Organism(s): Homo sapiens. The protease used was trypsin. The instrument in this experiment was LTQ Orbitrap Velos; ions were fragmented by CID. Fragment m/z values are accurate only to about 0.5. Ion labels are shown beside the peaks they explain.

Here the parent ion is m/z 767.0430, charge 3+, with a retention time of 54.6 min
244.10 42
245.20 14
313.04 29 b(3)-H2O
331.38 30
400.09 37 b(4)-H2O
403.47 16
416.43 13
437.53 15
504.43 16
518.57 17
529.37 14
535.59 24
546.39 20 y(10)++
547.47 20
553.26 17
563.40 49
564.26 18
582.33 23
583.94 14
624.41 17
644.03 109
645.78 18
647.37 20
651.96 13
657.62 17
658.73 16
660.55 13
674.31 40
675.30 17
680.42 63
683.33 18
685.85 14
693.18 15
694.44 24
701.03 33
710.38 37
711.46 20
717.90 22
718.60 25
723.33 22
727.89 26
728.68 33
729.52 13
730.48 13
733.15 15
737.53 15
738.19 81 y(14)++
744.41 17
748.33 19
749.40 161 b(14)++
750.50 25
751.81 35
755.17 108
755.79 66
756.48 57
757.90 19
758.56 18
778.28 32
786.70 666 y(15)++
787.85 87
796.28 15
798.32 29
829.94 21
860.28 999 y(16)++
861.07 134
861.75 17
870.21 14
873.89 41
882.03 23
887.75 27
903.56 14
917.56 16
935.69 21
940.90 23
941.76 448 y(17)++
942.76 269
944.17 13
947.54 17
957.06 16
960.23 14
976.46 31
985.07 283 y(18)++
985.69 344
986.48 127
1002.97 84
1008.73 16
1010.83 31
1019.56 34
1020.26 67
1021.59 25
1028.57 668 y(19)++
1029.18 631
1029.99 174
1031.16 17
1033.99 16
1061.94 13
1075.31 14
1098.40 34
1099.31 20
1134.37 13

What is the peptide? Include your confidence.
NESSYFPGNVLTSTAVKDQNK
Confidence in the match: confident, 99%
Could also be: none

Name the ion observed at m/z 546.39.
m/z 546.39, ion y(10)++, the last 10 residues (TSTAVKDQNK), charge 2+.

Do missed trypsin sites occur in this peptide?
1: after K17.

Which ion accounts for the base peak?
The ion at m/z 860.28 is y(16)++, corresponding to the last 16 residues (FPGNVLTSTAVKDQNK), charge 2+.